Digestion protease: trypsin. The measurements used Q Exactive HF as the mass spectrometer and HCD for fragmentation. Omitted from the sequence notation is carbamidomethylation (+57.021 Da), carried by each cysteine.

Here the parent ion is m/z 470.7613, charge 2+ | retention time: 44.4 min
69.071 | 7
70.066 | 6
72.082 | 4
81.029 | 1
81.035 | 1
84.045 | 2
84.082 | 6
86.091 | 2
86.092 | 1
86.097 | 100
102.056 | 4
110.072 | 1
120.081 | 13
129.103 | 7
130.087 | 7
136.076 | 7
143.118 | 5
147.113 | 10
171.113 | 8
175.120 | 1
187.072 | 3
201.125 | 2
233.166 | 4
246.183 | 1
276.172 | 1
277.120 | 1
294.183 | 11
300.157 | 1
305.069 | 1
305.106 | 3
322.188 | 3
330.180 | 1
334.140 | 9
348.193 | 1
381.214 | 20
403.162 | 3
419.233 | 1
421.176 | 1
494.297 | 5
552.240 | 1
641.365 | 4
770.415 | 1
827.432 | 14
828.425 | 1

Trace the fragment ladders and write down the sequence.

From precursor m/z 470.7613 and charge 2+, the neutral mass comes to 939.508 Da.

y series read C-terminus first; origin at water plus a proton (19.018):
y1 147.113: +128.095 = K
y2 294.183: +147.070 = F
y3 381.214: +87.031 = S
y4 494.297: +113.083 = L/I
y5 641.365: +147.068 = F
y6 770.415: +129.050 = E
y7 827.432: +57.017 = G
Between the last y ion and the whole peptide (MH+): 113.08 = L/I

From a start of one proton (1.007), the b ions read from the N-terminal end:
b2 171.113: +170.106 = a gap that could be A + V, or G + L/I
b3 300.157: +129.044 = E

The peptide comes out as IGEFISFK, calculated mass 939.507 Da. The ladders do not distinguish L from I.

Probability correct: 99%
Interpreted peaks: E-H2O immonium at 84.045, K-NH3 immonium at 84.082, L/I immonium at 86.097, E immonium at 102.056, F immonium at 120.081, y1-H2O+ at 129.103, y1-NH3+ at 130.087, a2+ at 143.118, y1+ at 147.113, b2+ at 171.113, int GE at 187.072, int IS at 201.125, y2-H2O+ at 276.172, int EF at 277.120, y2+ at 294.183, b3+ at 300.157, int FIS-H2O at 330.180, int GEF at 334.140, int FIS at 348.193, y3+ at 381.214, y4+ at 494.297, y5+ at 641.365, y6+ at 770.415, y7+ at 827.432